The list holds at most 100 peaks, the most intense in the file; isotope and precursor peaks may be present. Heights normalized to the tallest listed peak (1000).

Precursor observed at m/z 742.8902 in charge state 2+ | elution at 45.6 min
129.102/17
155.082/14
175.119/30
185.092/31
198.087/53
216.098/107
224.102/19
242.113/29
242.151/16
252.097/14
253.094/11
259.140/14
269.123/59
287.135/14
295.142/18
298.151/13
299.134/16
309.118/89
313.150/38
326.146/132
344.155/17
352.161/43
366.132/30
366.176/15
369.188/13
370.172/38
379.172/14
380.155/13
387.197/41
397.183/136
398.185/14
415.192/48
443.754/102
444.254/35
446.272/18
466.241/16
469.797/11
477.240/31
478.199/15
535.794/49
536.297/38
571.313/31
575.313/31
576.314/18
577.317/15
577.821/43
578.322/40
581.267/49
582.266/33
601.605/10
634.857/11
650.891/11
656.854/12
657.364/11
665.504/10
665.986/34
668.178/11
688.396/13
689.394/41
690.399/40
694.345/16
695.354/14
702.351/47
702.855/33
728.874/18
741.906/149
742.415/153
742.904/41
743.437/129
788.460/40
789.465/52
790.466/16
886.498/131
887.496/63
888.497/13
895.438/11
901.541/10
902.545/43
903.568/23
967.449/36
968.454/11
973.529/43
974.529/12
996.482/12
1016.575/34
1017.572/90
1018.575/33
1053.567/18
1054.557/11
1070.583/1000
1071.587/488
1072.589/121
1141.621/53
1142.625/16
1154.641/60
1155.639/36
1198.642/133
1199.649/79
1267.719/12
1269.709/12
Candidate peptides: {"GASAGAPSPTLELASR": "99%"}
Modified residues: none
Formula: C62H105N19O23
Calculated mass: 1483.7631 Da
Precursor error: +1.9 ppm
Bond coverage: 10 of 15
Source protein: BTB/POZ domain-containing protein KCTD12 (KCTD12, Q96CX2)
Neutral mass: 1483.766 Da
Residues whose order the peaks leave open: G1-S3, P9-T10, L13-S15
Fragment matches: 1070.58 -> y10, 1071.59 -> y10 isotope, 397.18 -> b6-H2O, 1198.64 -> y12, 326.15 -> b5-H2O, 886.50 -> y8, 1072.59 -> y10 2nd isotope, 216.10 -> b3, 443.75 -> y8²⁺, 1199.65 -> y12 isotope, 887.50 -> y8 isotope, 269.12 -> b4-H2O, 198.09 -> b3-H2O, 1141.62 -> y11, 581.27 -> b8-H2O, 535.79 -> y10²⁺, 415.19 -> b6, 973.53 -> y9, 387.20 -> a6, 313.15 -> int GAPS, 536.30 -> y10²⁺ isotope, 444.25 -> y8²⁺ isotope, 582.27 -> b8-H2O isotope, 185.09 -> int PS, 571.31 -> y11²⁺, 575.31 -> y5, 175.12 -> y1, 576.31 -> y5 isotope, 446.27 -> y4, 344.16 -> b5, 1142.63 -> y11 isotope, 287.14 -> b4, 398.19 -> b6-H2O isotope, 259.14 -> a4, 688.40 -> y6, 888.50 -> y8 2nd isotope, 974.53 -> y9 isotope

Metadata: Species of origin: Homo sapiens. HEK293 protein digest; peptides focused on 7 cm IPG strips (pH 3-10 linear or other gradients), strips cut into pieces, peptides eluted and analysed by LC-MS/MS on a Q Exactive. Sample details: run type: fraction series; strain: HEK293; material: cells; dose: 25 µg peptide; fraction: 04. How were the ions fragmented? By HCD.